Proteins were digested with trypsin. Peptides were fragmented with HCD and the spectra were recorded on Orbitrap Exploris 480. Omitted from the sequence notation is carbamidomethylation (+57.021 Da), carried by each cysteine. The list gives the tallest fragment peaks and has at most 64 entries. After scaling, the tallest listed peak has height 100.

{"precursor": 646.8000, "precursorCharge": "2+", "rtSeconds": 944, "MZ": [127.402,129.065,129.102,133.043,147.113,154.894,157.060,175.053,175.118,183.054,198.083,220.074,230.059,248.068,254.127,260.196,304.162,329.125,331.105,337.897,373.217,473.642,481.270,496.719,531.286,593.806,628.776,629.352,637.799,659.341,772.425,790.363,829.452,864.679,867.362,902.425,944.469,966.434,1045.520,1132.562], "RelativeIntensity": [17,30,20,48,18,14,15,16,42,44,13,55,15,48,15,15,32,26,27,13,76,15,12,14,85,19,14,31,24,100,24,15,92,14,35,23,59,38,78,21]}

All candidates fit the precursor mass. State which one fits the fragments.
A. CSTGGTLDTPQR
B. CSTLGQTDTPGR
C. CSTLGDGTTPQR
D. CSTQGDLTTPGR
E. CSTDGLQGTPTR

E, that is, CSTDGLQGTPTR.

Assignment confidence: very strong
Ions assigned: 659.341 (y6+), 829.452 (y8+), 531.286 (y5+), 1045.520 (y10+), 373.217 (y3+), 944.469 (y9+), 220.074 (a2+), 248.068 (b2+), 133.043 (a1+), 175.118 (y1+), 331.105 (b3-H2O+), 772.425 (y7+), 1132.562 (y11+), 230.059 (b2-H2O+)